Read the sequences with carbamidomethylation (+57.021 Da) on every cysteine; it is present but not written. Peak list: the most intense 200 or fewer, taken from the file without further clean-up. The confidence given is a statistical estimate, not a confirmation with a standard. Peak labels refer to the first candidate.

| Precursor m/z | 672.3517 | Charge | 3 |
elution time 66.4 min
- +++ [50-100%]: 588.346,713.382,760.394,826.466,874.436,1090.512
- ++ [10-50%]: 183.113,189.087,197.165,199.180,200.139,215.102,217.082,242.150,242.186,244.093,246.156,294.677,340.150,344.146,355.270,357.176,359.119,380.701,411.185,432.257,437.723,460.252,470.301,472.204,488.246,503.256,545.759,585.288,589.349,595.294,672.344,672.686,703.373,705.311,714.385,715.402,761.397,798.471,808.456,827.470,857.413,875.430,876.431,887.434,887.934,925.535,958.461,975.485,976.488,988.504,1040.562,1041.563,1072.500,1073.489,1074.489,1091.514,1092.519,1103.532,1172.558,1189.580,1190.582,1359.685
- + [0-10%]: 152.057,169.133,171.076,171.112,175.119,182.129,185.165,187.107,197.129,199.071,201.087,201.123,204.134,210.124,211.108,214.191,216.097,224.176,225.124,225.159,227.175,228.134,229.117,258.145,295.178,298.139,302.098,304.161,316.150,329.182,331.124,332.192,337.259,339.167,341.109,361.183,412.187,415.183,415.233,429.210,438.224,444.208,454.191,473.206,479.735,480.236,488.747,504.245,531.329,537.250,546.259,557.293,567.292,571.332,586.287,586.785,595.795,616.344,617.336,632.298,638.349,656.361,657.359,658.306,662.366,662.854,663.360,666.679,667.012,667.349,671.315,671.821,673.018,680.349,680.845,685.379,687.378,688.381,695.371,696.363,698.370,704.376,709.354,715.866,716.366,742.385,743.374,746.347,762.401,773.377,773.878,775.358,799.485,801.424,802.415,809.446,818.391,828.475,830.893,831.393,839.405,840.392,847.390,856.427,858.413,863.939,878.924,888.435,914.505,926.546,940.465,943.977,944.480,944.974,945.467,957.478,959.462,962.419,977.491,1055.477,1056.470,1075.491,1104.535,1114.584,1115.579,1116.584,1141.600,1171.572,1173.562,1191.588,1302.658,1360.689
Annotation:
169.133 → b3-H2O²⁺
171.112 → internal-GI
187.107 → internal-VD-CO
189.087 → internal-DT-CO
199.071 → internal-DT-H2O
199.180 → internal-LL-CO
201.123 → internal-LD-CO
214.191 → a2
215.102 → internal-VD
216.097 → internal-TN
217.082 → internal-DT
224.176 → b2-H2O
225.159 → b2-NH3
227.175 → internal-LL
229.117 → internal-LD
242.150 → internal-AGI
242.186 → b2
244.093 → internal-DAG
258.145 → y2-H2O
294.677 → y5²⁺
295.178 → y5²⁺+i
298.139 → internal-VDT-H2O
302.098 → internal-DDA
316.150 → internal-VDT
331.124 → internal-DTN
337.259 → b3-H2O
344.146 → internal-LDD
355.270 → b3
357.176 → internal-DAGI
359.119 → internal-DDAG
380.701 → y7²⁺
415.183 → internal-LDDA
415.233 → y3-NH3
429.210 → y8-NH3²⁺
432.257 → y3
437.723 → y8²⁺
438.224 → y8²⁺+i
470.301 → b4
479.735 → y9-NH3²⁺
480.236 → y9-NH3²⁺+i
488.246 → y9²⁺
488.747 → y9²⁺+i
531.329 → y4
537.250 → y10-NH3²⁺
545.759 → y10²⁺
546.259 → y10²⁺+i
588.346 → y5
589.349 → y5+i
595.294 → y11²⁺
595.795 → y11²⁺+i
638.349 → b6-H2O
656.361 → b6
657.359 → b6+i
666.679 → precursor-NH3³⁺
667.012 → precursor-NH3³⁺+i
667.349 → precursor-NH3³⁺+2i
680.349 → y13²⁺
680.845 → y13²⁺+i
695.371 → b7-H2O
696.363 → b7-NH3
703.373 → y6
704.376 → y6+i
713.382 → b7
714.385 → b7+i
715.866 → y14²⁺
716.366 → y14²⁺+i
742.385 → y7-H2O
743.374 → y7-NH3
760.394 → y7
761.397 → y7+i
762.401 → y7+2i
773.377 → y15²⁺
773.878 → y15²⁺+i
798.471 → a8
808.456 → b8-H2O
809.446 → b8-NH3
826.466 → b8
827.470 → b8+i
828.475 → b8+2i
830.893 → y16²⁺
831.393 → y16²⁺+i
856.427 → y8-H2O
857.413 → y8-NH3
858.413 → y8-NH3+i
874.436 → y8
878.924 → y17-NH3²⁺
887.434 → y17²⁺
887.934 → y17²⁺+i
888.435 → y17²⁺+2i
925.535 → b9
926.546 → b9+i
943.977 → y18²⁺
944.480 → y18²⁺+i
944.974 → y18²⁺+2i
957.478 → y9-H2O
958.461 → y9-NH3
959.462 → y9-NH3+i
975.485 → y9
976.488 → y9+i
977.491 → y9+2i
1040.562 → b10
1041.563 → b10+i
1072.500 → y10-H2O
1073.489 → y10-NH3
1074.489 → y10-NH3+i
1075.491 → y10-NH3+2i
1090.512 → y10
1091.514 → y10+i
1092.519 → y10+2i
1141.600 → b11
1171.572 → y11-H2O
1172.558 → y11-NH3
1173.562 → y11-NH3+i
1189.580 → y11
1190.582 → y11+i
1191.588 → y11+2i
1302.658 → y12
1359.685 → y13
1360.689 → y13+i
Best candidate: KLLDDAGIVDTNGDGVREK
ID confidence: secure
Modified residues: none; Error: +0.1 ppm; Matched intensity: 73%; Protein match: Peptide/opine/nickel uptake family ABC transporter, periplasmic substrate-binding protein (SPO2814, Q5LPN4); Protein positions: 377-395; Neutral mass: 2014.033 Da

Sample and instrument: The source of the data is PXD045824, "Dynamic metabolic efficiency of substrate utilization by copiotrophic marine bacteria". The study's record names Alteromonas macleodii and Ruegeria pomeroyi DSS-3. The sample: strain: DSS-3; material: cells; medium: glucose + acetate. Proteolysis: trypsin. Spectrometer: Orbitrap Fusion.